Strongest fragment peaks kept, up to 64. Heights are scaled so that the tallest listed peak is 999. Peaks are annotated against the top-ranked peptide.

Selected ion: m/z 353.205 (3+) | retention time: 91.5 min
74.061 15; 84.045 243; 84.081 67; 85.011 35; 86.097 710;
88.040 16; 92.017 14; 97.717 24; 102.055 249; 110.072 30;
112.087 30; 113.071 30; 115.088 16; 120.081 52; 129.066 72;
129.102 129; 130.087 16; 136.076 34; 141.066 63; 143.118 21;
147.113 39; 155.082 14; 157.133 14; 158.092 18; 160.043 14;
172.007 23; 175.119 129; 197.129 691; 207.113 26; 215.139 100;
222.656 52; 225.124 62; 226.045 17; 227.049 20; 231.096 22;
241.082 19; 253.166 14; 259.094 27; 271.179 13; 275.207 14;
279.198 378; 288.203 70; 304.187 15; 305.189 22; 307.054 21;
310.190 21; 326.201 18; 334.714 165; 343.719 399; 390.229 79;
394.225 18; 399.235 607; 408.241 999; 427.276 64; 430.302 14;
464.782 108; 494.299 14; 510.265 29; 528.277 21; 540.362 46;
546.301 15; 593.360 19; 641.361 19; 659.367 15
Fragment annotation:
408.241  y6^2
86.097  L/I immonium
399.235  y6-18^2
343.719  y5^2
279.198  y4^2
102.055  a1
84.045  E-18 immonium
334.714  y5-18^2
175.119  y1
464.782  y7^2
215.139  a2
288.203  y2
427.276  y3-17
225.124  b2-18
222.656  y3^2
540.362  y4-17
112.087  R-17 immonium
259.094  int. EE
231.096  int. EE-28
310.190  y7^3
528.277  int. EELR
241.082  int. EE-18
158.092  y1-17
271.179  y2-17
Best match: ELEELRLR, probability 99%
Mods: none | Formula: C45H80N14O15 | Calculated mass: 1056.5928 Da | Matched intensity: 71% | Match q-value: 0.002 | Protein: Cell cycle protein GpsB (gpsB, Q99U42) | Protein positions: 65-72 | Taxon: Staphylococcus aureus | Observed mass: 1056.593 Da | Order not fixed by the main ion series: none

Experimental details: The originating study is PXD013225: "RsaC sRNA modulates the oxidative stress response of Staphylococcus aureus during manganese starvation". Organism: Staphylococcus aureus. Digested with trypsin.